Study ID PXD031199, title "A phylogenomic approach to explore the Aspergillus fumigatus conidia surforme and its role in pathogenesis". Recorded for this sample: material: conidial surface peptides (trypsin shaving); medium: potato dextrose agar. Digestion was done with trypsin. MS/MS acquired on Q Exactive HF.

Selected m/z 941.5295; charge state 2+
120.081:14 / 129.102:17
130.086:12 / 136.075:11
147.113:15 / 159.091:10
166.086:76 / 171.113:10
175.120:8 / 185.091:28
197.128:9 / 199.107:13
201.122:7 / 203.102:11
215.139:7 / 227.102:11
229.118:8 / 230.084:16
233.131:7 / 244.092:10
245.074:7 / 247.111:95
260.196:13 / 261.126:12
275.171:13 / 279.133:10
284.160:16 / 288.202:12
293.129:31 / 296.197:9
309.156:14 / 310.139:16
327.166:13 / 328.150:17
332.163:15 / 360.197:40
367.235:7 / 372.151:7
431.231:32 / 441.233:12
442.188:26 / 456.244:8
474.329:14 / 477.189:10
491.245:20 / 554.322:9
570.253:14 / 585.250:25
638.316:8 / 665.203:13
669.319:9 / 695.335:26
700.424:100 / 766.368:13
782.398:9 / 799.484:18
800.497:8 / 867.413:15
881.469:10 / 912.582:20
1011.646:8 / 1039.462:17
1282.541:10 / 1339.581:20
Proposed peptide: TTVPTQDQVLVPETLLK
Estimated probability: 99%
Mods: none; Elemental formula: C84H144N20O28; Mass error: -0.8 ppm; Share of listed intensity explained: 33%; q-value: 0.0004; Cleavage: one end was not made by the enzyme
Assigned peaks: 700.424 y6, 185.091 b2-18, 912.582 y8, 328.150 PET internal, 129.102 y1-18, 310.139 PET-18 internal, 284.160 b3-18, 147.113 y1, 570.253 PTQDQ internal, 309.156 PTQ-18 internal, 474.329 y4, 327.166 PTQ internal, 260.196 y2, 441.233 PETL internal, 130.086 y1-17, 203.102 b2, 669.319 PTQDQV internal, 554.322 PETLL internal, 456.244 DQVL internal, 1011.646 y9, 372.151 QDQ internal